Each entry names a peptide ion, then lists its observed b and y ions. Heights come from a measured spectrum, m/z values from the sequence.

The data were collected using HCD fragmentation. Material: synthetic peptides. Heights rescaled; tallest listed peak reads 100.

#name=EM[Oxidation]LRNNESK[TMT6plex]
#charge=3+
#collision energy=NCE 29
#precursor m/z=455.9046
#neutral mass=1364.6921
232.158 | 4.0 [y2++]
277.085 | 4.0 [b2]
376.276 | 60.0 [y1]
463.308 | 100.0 [y2]
488.772 | 20.0 [y6++]
545.314 | 52.0 [y7++]
592.350 | 14.0 [y3]
618.832 | 16.0 [y8++]

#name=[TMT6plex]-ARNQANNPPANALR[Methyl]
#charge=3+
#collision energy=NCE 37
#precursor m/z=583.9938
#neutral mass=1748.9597
189.135 | 73.0 [y1]
286.179 | 9.0 [b3++]
328.198 | 14.0 [y6++]
376.724 | 40.0 [y7++]
385.727 | 13.0 [b5++]
442.749 | 48.0 [b6++]
499.770 | 100.0 [b7++]
548.296 | 40.0 [b8++]
632.341 | 25.0 [b10++]
655.389 | 91.0 [y6]
689.363 | 40.0 [b11++]
724.881 | 32.0 [b12++]
725.387 | 21.0 [y13++]
752.441 | 76.0 [y7]
781.423 | 24.0 [b13++]
884.490 | 13.0 [b6]
998.533 | 35.0 [b7]

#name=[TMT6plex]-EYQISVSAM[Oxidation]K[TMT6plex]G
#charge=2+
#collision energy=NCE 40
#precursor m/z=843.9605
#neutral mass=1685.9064
359.213 | 78.0 [b1]
433.297 | 25.0 [y2]
522.276 | 46.0 [b2]
650.335 | 100.0 [b3]
738.402 | 4.0 [y5]
763.419 | 33.0 [b4]
806.444 | 3.0 [b10++]
850.451 | 33.0 [b5]
949.519 | 14.0 [b6]
1036.551 | 13.0 [b7]
1107.588 | 7.0 [b8]

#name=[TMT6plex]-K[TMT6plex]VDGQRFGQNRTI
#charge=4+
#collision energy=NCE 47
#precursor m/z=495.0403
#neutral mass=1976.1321
132.102 | 9.0 [y1]
233.150 | 10.0 [y2]
294.218 | 22.0 [b1++]
343.752 | 11.0 [b2++]
381.573 | 7.0 [b6+++]
389.251 | 5.0 [y3]
401.265 | 100.0 [b3++]
429.776 | 27.0 [b4++]
449.603 | 5.0 [b8+++]
492.289 | 8.0 [b9+++]
493.805 | 28.0 [b5++]
503.294 | 11.0 [y4]
530.304 | 15.0 [b10+++]
587.428 | 3.0 [b1]
588.815 | 29.0 [y10++]
631.352 | 7.0 [y5]
645.390 | 13.0 [b7++]
688.374 | 28.0 [y6]
695.863 | 2.0 [y12++]
794.952 | 2.0 [b10++]
801.523 | 2.0 [b3]
835.442 | 16.0 [y7]

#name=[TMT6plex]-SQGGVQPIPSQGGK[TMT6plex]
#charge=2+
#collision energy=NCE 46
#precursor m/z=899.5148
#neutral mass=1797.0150
317.202 | 38.0 [b1]
376.276 | 15.0 [y1]
433.297 | 13.0 [y2]
445.261 | 27.0 [b2]
490.319 | 27.0 [y3]
502.282 | 30.0 [b3]
559.304 | 100.0 [b4]
618.377 | 10.0 [y4]
658.372 | 49.0 [b5]
705.409 | 14.0 [y5]
741.417 | 1.0 [y13++]
786.431 | 53.0 [b6]
802.462 | 45.0 [y6]
883.484 | 3.0 [b7]
915.546 | 2.0 [y7]
996.568 | 2.0 [b8]
1012.599 | 3.0 [y8]

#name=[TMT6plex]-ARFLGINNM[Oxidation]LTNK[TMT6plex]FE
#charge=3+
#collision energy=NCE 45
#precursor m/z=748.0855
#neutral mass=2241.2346
148.060 | 9.0 [y1]
229.158 | 21.0 [b2++]
295.129 | 5.0 [y2]
301.207 | 16.0 [b1]
302.692 | 7.0 [b3++]
359.234 | 4.0 [b4++]
387.745 | 29.0 [b5++]
444.287 | 11.0 [b6++]
457.308 | 14.0 [b2]
501.308 | 77.0 [b7++]
558.330 | 100.0 [b8++]
604.377 | 4.0 [b3]
631.847 | 4.0 [b9++]
652.387 | 24.0 [y3]
766.430 | 34.0 [y4]
774.482 | 23.0 [b5]
867.477 | 30.0 [y5]
887.566 | 10.0 [b6]
980.561 | 9.0 [y6]
1001.609 | 18.0 [b7]
1115.652 | 15.0 [b8]